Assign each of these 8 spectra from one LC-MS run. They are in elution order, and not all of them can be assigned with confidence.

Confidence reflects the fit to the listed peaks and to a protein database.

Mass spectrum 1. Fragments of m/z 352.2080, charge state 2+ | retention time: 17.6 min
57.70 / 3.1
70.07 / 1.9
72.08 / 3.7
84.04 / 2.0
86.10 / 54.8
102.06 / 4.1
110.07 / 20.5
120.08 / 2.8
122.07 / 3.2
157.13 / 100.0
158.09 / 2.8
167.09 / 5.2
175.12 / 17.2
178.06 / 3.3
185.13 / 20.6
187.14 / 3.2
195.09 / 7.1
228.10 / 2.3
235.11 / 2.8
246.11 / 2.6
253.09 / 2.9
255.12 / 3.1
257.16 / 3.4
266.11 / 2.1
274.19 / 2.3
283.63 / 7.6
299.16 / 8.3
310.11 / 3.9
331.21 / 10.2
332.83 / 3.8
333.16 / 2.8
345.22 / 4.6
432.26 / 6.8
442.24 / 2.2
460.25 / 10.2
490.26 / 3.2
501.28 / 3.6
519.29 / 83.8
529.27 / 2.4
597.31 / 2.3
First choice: AISSAVR
How sure: good, 90%
Competing matches: none
Error: -1.4 ppm; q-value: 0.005; Observed mass: 702.401 Da
Assignments:
m/z 72.08: V immonium
m/z 86.10: L/I immonium
m/z 157.13: a2
m/z 158.09: y1-NH3
m/z 175.12: y1
m/z 185.13: b2
m/z 228.10: int. SSA-H2O
m/z 246.11: int. SSA
m/z 257.16: y2-NH3
m/z 274.19: y2
m/z 345.22: y3
m/z 432.26: y4
m/z 501.28: y5-H2O
m/z 519.29: y5
Likely also present: GHDFHEGVR, charge 3, m/z 351.83; its peaks: b2 195.09, b3 310.11, y3 331.21, y4 460.25, y5 597.31

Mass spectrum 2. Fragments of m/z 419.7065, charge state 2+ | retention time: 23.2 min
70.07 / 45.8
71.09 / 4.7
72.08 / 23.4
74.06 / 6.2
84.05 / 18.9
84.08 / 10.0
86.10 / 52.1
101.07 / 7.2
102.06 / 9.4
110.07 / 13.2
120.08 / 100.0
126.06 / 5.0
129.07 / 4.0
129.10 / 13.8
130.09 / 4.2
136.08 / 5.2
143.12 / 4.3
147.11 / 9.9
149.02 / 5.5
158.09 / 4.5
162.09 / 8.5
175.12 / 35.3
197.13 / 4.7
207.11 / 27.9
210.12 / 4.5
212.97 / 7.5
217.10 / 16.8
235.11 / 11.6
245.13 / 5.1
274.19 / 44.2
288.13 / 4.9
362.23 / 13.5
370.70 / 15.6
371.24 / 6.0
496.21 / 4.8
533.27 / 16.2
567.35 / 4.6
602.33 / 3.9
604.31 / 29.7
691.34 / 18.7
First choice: FSASGDVR
How sure: good, 90%
Competing matches: none
Error: +0.4 ppm; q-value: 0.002; Observed mass: 837.398 Da
Assignments:
m/z 72.08: V immonium
m/z 120.08: F immonium
m/z 158.09: y1-NH3
m/z 175.12: y1
m/z 207.11: a2
m/z 217.10: b2-H2O
m/z 235.11: b2
m/z 274.19: y2
m/z 288.13: b3-H2O
m/z 533.27: y5
m/z 604.31: y6
m/z 691.34: y7

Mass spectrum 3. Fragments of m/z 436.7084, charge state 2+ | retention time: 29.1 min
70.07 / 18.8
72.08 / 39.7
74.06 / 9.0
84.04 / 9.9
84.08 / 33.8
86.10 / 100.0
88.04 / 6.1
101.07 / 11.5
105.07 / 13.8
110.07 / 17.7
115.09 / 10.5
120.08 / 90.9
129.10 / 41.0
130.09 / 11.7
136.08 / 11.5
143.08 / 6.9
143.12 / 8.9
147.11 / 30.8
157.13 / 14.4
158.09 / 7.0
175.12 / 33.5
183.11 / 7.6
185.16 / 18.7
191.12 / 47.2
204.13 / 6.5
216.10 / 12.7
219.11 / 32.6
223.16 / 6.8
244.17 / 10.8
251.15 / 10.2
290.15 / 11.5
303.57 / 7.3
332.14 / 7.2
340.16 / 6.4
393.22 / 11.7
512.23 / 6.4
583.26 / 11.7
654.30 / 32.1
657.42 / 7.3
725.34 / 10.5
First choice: FAAAYC(pam)R
How sure: good, 85%
Competing matches: none
Error: +1.4 ppm; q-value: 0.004; Observed mass: 871.402 Da
Assignments:
m/z 120.08: F immonium
m/z 136.08: Y immonium
m/z 158.09: y1-NH3
m/z 175.12: y1
m/z 191.12: a2
m/z 219.11: b2
m/z 290.15: b3
m/z 332.14: y2-NH3
m/z 512.23: y3
m/z 583.26: y4
m/z 654.30: y5
m/z 725.34: y6

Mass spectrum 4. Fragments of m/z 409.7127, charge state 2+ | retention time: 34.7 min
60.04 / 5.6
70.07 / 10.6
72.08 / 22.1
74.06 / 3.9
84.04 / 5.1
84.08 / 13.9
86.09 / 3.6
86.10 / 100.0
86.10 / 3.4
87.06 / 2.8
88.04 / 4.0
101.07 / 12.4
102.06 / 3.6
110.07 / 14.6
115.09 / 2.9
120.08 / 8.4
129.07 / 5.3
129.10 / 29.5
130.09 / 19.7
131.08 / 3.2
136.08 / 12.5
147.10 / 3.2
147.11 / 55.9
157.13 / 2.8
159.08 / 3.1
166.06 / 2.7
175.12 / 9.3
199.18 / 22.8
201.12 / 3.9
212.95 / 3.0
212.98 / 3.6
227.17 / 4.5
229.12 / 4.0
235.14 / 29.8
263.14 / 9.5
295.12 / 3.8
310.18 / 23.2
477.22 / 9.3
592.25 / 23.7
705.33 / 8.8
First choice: ILDNMGR
How sure: fair, 65%
Competing matches: none
Observed mass: 817.411 Da
Assignments:
m/z 86.10: L/I immonium
m/z 87.06: N immonium
m/z 88.04: D immonium
m/z 175.12: y1
m/z 199.18: a2
m/z 227.17: b2
m/z 477.22: y4
m/z 592.25: y5
m/z 705.33: y6

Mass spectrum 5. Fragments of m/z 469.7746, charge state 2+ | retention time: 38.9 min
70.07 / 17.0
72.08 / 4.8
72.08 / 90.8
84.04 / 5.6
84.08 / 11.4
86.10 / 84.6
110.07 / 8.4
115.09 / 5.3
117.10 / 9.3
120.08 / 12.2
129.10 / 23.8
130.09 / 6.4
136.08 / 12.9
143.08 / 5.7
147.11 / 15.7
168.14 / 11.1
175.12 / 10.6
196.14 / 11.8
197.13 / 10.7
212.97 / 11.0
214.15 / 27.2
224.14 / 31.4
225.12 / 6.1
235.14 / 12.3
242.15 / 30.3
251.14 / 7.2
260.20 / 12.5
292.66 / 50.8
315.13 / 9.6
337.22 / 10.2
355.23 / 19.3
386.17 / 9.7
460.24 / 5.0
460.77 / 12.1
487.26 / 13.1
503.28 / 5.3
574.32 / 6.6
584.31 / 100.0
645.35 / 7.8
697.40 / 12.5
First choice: GALIHNVSK
How sure: speculative, 25%
Competing matches: none
Observed mass: 937.535 Da
Assignments:
m/z 72.08: V immonium
m/z 84.08: K-NH3 immonium
m/z 86.10: L/I immonium
m/z 110.07: H immonium
m/z 129.10: y1-H2O
m/z 130.09: y1-NH3
m/z 147.11: y1
m/z 214.15: a3
m/z 224.14: b3-H2O
m/z 242.15: b3
m/z 292.66: y5^2+
m/z 337.22: b4-H2O
m/z 355.23: b4
m/z 460.77: prec-H2O^2+
m/z 584.31: y5
m/z 697.40: y6

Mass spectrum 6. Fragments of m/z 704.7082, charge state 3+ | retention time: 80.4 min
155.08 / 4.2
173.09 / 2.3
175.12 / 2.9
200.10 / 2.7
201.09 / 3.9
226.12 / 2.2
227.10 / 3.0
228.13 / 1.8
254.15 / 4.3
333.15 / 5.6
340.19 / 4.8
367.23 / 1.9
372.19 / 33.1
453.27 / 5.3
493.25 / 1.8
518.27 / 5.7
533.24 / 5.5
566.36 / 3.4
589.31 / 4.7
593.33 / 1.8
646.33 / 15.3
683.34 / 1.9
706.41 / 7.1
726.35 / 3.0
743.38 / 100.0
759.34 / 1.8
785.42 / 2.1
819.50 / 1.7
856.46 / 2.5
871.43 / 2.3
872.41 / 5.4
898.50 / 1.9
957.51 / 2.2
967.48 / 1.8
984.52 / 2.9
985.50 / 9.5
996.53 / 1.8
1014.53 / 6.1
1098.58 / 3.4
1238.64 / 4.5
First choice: no peptide assigned
Observed mass: 2111.103 Da

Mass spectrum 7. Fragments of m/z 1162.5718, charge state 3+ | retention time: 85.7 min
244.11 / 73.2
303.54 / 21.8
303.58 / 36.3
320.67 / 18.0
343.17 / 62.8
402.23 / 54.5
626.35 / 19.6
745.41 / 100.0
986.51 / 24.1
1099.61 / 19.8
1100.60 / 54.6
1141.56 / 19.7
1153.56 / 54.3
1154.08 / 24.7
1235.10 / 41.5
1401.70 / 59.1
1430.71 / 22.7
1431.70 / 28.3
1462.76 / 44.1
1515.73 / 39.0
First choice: GWVLGLNNYYSFASQQQKPEDTTIPSTELAK
How sure: tentative, 60%
Competing matches: GWVLGINNYYSFASQQQKPEDTTIPSTELAK - speculative, 25%
Observed mass: 3484.694 Da
Assignments (top candidate):
m/z 244.11: b2
m/z 343.17: b3
m/z 626.35: b6
m/z 745.41: y7
m/z 1153.56: y21^2+
m/z 1235.10: y22^2+
m/z 1401.70: y13
m/z 1430.71: y25^2+
m/z 1515.73: y27^2+

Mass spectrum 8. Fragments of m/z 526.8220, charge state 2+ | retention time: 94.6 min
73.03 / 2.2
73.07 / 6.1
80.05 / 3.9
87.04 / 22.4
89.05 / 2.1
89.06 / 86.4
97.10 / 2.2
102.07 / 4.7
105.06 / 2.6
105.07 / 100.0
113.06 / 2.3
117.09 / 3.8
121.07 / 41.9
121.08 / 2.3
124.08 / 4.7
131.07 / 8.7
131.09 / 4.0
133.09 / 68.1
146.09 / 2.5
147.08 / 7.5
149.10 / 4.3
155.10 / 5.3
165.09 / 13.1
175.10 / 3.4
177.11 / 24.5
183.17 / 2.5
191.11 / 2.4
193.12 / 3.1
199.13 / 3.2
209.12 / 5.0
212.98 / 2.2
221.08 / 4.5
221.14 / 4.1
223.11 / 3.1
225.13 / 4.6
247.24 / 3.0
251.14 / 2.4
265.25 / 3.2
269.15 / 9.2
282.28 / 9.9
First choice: unknown
Observed mass: 1051.629 Da

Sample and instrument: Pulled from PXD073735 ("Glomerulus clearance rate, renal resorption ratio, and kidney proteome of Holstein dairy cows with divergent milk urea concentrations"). Sample species: Bos taurus. Sample conditions: strain: German Holstein; material: kidney cortex and medulla; medium: total mixed ration, 15% crude protein. Proteins were cut into peptides with trypsin. Spectrometer: Q Exactive HF.